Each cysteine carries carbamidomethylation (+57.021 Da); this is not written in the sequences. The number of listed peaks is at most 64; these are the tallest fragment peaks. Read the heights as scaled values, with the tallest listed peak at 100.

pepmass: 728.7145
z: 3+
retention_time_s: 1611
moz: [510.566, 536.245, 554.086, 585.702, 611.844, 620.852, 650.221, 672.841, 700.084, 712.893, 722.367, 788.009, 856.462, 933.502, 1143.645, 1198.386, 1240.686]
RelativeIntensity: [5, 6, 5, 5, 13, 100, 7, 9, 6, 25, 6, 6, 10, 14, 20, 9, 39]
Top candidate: SAQSVTADPSPPITDTNKLNK, 0.90
Elemental formula: C92H154N26O35; Calculated monoisotopic mass: 2183.1070 Da; Precursor mass error: +6.7 ppm; Cleavages seen: 5 of 20; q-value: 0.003; Neutral mass: 2183.122 Da; Specificity: one end was not made by the enzyme; Stretches of unproven order: S1-V5, T6-D8, P9-S10, P12-I13, T14-K21
Peak identities:
* 933.502 = y8
* 1143.645 = y10 +PI
* 1240.686 = y11 +P
* 620.852 = y11(2+)
* 712.893 = y13(2+) +PS
* 856.462 = y16(2+) +TAD
* 611.844 = y11-H2O(2+)

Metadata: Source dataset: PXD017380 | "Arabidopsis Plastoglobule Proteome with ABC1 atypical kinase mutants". Source species: Arabidopsis thaliana. The digestion used trypsin. Which instrument? Q Exactive.